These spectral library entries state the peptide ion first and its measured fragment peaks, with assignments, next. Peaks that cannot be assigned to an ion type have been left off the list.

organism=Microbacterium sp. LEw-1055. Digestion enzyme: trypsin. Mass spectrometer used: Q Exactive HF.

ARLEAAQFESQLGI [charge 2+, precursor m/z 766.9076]
m/z 120.081 abundance 1000 annotation imm F
m/z 132.102 abundance 160 annotation y1
m/z 171.113 abundance 161 annotation y2-H2O
m/z 189.123 abundance 313 annotation y2
m/z 198.086 abundance 51 annotation int. SQ-H2O
m/z 200.103 abundance 60 annotation int. AQ
m/z 211.118 abundance 82 annotation b2-NH3
m/z 216.098 abundance 426 annotation int. SQ
m/z 249.124 abundance 67 annotation int. FE-CO
m/z 277.117 abundance 260 annotation int. FE
m/z 302.207 abundance 146 annotation y3
m/z 470.270 abundance 175 annotation b4
m/z 541.311 abundance 151 annotation b5
m/z 612.344 abundance 230 annotation b6
m/z 712.409 abundance 73 annotation a7
m/z 740.406 abundance 646 annotation b7
m/z 859.475 abundance 162 annotation a8
m/z 887.467 abundance 272 annotation b8
m/z 988.517 abundance 180 annotation a9
m/z 1016.504 abundance 319 annotation b9
m/z 1085.538 abundance 82 annotation b10-H2O
m/z 1103.552 abundance 95 annotation b10
m/z 1203.605 abundance 188 annotation a11
m/z 1231.606 abundance 309 annotation b11
Posterior probability: 0.99

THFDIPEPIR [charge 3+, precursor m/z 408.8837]
m/z 86.097 abundance 1000 annotation imm L/I
m/z 110.072 abundance 218 annotation imm H
m/z 175.119 abundance 265 annotation y1
m/z 239.114 abundance 653 annotation b2
m/z 385.254 abundance 743 annotation y3
m/z 501.208 abundance 597 annotation b4
m/z 614.291 abundance 187 annotation b5
Posterior probability: 0.99

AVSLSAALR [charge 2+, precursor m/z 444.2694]
m/z 72.081 abundance 1000 annotation imm V
m/z 86.097 abundance 487 annotation imm L/I
m/z 143.118 abundance 920 annotation a2
m/z 171.113 abundance 288 annotation b2
m/z 173.128 abundance 266 annotation int. SL-CO
m/z 175.119 abundance 312 annotation y1
m/z 201.124 abundance 183 annotation int. SL
m/z 240.134 abundance 71 annotation b3-H2O
m/z 517.308 abundance 218 annotation y5
m/z 630.393 abundance 48 annotation y6
m/z 717.429 abundance 235 annotation y7
Posterior probability: 0.99